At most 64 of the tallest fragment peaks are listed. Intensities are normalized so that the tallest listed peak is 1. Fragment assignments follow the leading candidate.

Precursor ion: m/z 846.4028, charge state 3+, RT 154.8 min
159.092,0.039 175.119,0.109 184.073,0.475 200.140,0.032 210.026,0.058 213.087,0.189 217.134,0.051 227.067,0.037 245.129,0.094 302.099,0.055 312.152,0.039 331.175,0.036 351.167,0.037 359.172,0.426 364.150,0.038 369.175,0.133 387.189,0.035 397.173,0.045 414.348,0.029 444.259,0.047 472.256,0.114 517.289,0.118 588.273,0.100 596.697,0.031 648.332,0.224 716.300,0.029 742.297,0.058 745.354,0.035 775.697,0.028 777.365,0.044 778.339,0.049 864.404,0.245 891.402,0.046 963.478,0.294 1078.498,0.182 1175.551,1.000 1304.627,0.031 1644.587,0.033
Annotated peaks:
ion	m/z
W immonium	159.092
y1	175.119
int(PD)	213.087
int(PF-28)	217.134
b2-18	227.067
int(PF)	245.129
b3	302.099
int(PFN)	359.172
int(FTD)	364.150
b4-18	397.173
int(IPFN)	472.256
y4	517.289
y10^2+	588.273
y5	648.332
y6	777.365
b7	778.339
y7	864.404
b8	891.402
y8	963.478
y9	1078.498
y10	1175.551
Proposed sequence: EDGIFTDIPFNIPDVSEMGVWR [99%]
Chemical formula: C115H169N27O36S
Precursor mass error: -3.1 ppm
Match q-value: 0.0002
Species: Salmo salar
Cleavage: one end was not made by the enzyme
Order taken from the database: E1-G3, I4-D7, P9-I12, G19-W21

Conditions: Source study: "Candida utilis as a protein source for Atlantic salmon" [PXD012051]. Source species: Salmo salar. Experimental condition: material: blood plasma. Proteolysis: trypsin. Spectrometer: Q Exactive.